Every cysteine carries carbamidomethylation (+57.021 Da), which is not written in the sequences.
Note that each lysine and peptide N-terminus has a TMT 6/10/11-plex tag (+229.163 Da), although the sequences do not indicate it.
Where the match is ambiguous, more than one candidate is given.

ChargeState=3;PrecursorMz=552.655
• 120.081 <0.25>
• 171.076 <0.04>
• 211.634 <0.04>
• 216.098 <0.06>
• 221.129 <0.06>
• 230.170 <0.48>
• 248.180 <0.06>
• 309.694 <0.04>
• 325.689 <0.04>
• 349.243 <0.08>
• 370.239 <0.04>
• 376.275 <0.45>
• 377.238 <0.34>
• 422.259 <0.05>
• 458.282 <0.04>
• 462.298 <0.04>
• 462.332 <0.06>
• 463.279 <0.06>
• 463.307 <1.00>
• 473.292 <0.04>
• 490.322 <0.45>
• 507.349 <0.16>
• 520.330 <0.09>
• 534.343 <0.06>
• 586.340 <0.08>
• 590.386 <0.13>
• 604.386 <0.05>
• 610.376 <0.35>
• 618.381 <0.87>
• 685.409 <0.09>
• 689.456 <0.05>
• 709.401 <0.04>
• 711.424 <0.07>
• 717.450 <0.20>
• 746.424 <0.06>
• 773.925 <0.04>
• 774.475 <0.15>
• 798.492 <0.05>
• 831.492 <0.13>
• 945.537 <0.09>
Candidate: FLQVGGNTFSK
Confidence in the match: very high
Other possibilities: none
Modified residues: only the fixed ones | Calculated monoisotopic mass: 1654.9448 Da | Protein: Tyrosine-protein kinase HCK (HCK, P08631) | Protein positions: 29-39 | Taxon: Homo sapiens | Neutral mass: 1654.943 Da | Order not fixed by the main ion series: none
Fragment matches:
• 120.081 <0.25> <Imm-F>
• 171.076 <0.04> <none>
• 211.634 <0.04> <none>
• 216.098 <0.06> <int NT>
• 221.129 <0.06> <none>
• 230.170 <0.48> <whole tag>
• 248.180 <0.06> <none>
• 309.694 <0.04> <none>
• 325.689 <0.04> <none>
• 349.243 <0.08> <a1>
• 370.239 <0.04> <none>
• 376.275 <0.45> <y1>
• 377.238 <0.34> <b1>
• 422.259 <0.05> <none>
• 458.282 <0.04> <none>
• 462.298 <0.04> <none>
• 462.332 <0.06> <a2>
• 463.279 <0.06> <none>
• 463.307 <1.00> <y2>
• 473.292 <0.04> <none>
• 490.322 <0.45> <b2>
• 507.349 <0.16> <none>
• 520.330 <0.09> <none>
• 534.343 <0.06> <none>
• 586.340 <0.08> <none>
• 590.386 <0.13> <a3>
• 604.386 <0.05> <none>
• 610.376 <0.35> <y3>
• 618.381 <0.87> <b3>
• 685.409 <0.09> <none>
• 689.456 <0.05> <a4>
• 709.401 <0.04> <none>
• 711.424 <0.07> <y4>
• 717.450 <0.20> <b4>
• 746.424 <0.06> <none>
• 773.925 <0.04> <none>
• 774.475 <0.15> <b5>
• 798.492 <0.05> <none>
• 831.492 <0.13> <b6>
• 945.537 <0.09> <b7>

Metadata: The analysed material came from Homo sapiens. The sample: material: lung tissue; clinical group: never-smoker lung adenocarcinoma without EGFR or ALK alteration; extract: tryptic peptides, high-pH reversed-phase fraction, global proteome; fraction: 3. Enzymatic digestion was performed using trypsin. The instrument was Q Exactive, and the fragmentation method was HCD.